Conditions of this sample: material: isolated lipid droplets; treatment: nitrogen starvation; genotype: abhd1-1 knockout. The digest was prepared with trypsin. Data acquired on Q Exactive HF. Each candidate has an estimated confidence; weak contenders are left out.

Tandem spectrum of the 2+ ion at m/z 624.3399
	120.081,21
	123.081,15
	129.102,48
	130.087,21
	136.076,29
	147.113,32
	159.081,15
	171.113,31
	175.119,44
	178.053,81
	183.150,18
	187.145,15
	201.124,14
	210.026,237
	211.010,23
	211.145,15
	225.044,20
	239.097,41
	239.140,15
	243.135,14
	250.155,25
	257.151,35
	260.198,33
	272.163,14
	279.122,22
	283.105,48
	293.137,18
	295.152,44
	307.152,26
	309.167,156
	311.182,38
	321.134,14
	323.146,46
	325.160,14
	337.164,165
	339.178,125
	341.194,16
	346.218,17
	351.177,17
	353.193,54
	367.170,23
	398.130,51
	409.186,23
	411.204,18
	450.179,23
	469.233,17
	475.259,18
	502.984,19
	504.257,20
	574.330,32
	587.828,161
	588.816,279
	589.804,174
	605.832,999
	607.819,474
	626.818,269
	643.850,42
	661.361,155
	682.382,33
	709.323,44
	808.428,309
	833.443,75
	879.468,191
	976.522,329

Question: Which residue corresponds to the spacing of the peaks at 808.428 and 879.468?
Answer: Between the peaks lies a gap of 71.040, matching alanine (A), for which the residue mass is 71.037.

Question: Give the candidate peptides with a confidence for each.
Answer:
- AVTPAFSTANLR (0.99)

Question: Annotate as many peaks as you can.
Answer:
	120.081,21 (Imm-F)
	123.081,15 (n/a)
	129.102,48 (n/a)
	130.087,21 (n/a)
	136.076,29 (n/a)
	147.113,32 (n/a)
	159.081,15 (n/a)
	171.113,31 (b2)
	175.119,44 (y1)
	178.053,81 (n/a)
	183.150,18 (n/a)
	187.145,15 (n/a)
	201.124,14 (n/a)
	210.026,237 (n/a)
	211.010,23 (n/a)
	211.145,15 (n/a)
	225.044,20 (n/a)
	239.097,41 (n/a)
	239.140,15 (n/a)
	243.135,14 (n/a)
	250.155,25 (n/a)
	257.151,35 (n/a)
	260.198,33 (n/a)
	272.163,14 (b3)
	279.122,22 (n/a)
	283.105,48 (n/a)
	293.137,18 (n/a)
	295.152,44 (n/a)
	307.152,26 (n/a)
	309.167,156 (n/a)
	311.182,38 (n/a)
	321.134,14 (n/a)
	323.146,46 (n/a)
	325.160,14 (n/a)
	337.164,165 (n/a)
	339.178,125 (n/a)
	341.194,16 (n/a)
	346.218,17 (n/a)
	351.177,17 (n/a)
	353.193,54 (n/a)
	367.170,23 (n/a)
	398.130,51 (n/a)
	409.186,23 (n/a)
	411.204,18 (n/a)
	450.179,23 (n/a)
	469.233,17 (n/a)
	475.259,18 (n/a)
	502.984,19 (n/a)
	504.257,20 (n/a)
	574.330,32 (y5)
	587.828,161 (n/a)
	588.816,279 (y11++)
	589.804,174 (n/a)
	605.832,999 (n/a)
	607.819,474 (n/a)
	626.818,269 (n/a)
	643.850,42 (n/a)
	661.361,155 (y6)
	682.382,33 (n/a)
	709.323,44 (n/a)
	808.428,309 (y7)
	833.443,75 (n/a)
	879.468,191 (y8)
	976.522,329 (y9)